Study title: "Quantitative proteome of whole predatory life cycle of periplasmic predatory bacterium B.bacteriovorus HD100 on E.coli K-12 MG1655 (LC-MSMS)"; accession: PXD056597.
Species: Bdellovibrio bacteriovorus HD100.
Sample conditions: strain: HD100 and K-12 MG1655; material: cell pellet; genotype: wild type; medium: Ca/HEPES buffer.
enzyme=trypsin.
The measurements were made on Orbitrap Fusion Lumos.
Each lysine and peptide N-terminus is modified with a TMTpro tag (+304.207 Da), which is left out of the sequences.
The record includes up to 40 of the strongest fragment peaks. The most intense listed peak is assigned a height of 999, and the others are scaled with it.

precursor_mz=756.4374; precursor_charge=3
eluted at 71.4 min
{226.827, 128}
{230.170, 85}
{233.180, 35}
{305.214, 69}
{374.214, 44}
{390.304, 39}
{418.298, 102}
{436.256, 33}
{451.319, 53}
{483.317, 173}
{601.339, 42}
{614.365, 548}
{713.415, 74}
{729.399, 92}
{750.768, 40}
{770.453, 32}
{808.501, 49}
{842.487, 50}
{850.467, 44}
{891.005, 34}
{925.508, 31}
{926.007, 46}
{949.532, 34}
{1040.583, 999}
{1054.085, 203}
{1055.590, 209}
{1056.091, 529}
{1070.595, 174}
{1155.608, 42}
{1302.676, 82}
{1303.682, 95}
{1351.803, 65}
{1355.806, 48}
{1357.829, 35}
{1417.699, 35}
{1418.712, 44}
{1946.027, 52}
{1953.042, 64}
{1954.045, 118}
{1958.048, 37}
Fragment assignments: [(305.214, "cleaved tag"), (374.214, "y3"), (390.304, "a1"), (418.298, "b1"), (483.317, "b3²⁺"), (601.339, "y5"), (614.365, "b5²⁺"), (713.415, "b7²⁺"), (729.399, "y6"), (750.768, "p-NH3³⁺"), (842.487, "y7"), (891.005, "b10²⁺"), (925.508, "y13²⁺"), (926.007, "y13²⁺ iso1"), (1040.583, "y9"), (1155.608, "y10"), (1302.676, "y11"), (1303.682, "y11 iso1"), (1417.699, "y12"), (1418.712, "y12 iso1")]
Rank 1: LKDFDPTIQNIAQR
Reliability: firm
Elemental formula: C89[13C]14H169N23[15N]4O29
Calculated monoisotopic mass: 2266.2931 Da
Precursor mass error: -1.2 ppm
Intensity explained: 57%
Protein match: HTH cro/C1-type domain-containing protein (Bd1885, Q6MLW8)
Location: 127-140
Organism: Bdellovibrio bacteriovorus
Precursor neutral mass: 2266.290 Da